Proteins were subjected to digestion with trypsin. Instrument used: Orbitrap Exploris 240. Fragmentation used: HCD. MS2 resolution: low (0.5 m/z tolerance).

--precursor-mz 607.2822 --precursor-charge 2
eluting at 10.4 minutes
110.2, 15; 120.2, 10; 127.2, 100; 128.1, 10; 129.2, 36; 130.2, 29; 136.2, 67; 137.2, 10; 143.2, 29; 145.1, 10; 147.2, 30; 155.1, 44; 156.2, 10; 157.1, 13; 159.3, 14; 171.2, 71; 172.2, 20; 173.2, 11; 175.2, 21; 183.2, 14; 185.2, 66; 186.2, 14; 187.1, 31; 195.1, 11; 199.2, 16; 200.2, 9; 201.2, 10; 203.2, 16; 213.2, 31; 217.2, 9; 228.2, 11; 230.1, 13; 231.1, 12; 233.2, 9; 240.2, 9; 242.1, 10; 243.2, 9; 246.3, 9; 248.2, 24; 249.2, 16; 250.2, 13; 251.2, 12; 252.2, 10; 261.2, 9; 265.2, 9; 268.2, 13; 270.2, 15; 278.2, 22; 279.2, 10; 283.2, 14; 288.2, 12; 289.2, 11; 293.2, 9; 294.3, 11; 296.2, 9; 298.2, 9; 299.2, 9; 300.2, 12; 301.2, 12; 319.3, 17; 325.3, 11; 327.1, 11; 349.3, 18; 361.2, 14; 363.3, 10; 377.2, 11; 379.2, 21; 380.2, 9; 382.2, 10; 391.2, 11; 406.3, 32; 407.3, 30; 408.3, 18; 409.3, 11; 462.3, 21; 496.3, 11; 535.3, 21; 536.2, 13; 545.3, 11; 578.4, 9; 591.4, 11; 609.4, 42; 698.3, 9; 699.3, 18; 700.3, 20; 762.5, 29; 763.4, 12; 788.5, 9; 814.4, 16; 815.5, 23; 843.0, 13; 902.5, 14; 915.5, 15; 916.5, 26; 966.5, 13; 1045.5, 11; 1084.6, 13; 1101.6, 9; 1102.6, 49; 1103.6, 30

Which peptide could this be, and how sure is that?
LGETDYESATK, 99%

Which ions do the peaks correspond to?
y(1)-H2O (129.2); imm Y (136.2); a(2) (143.2); y(1) (147.2); b(2) (171.2); y(2) (248.2); b(3) (300.2); y(3)-H2O (301.2); y(3) (319.3); y(4) (406.3); y(5) (535.3); y(6) (698.3); b(9) (966.5)

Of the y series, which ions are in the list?
y1, y2, y3, y4, y5 and y6.

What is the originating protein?
Protein singed (412722, A0A7M7IGN5), residues 508 to 518.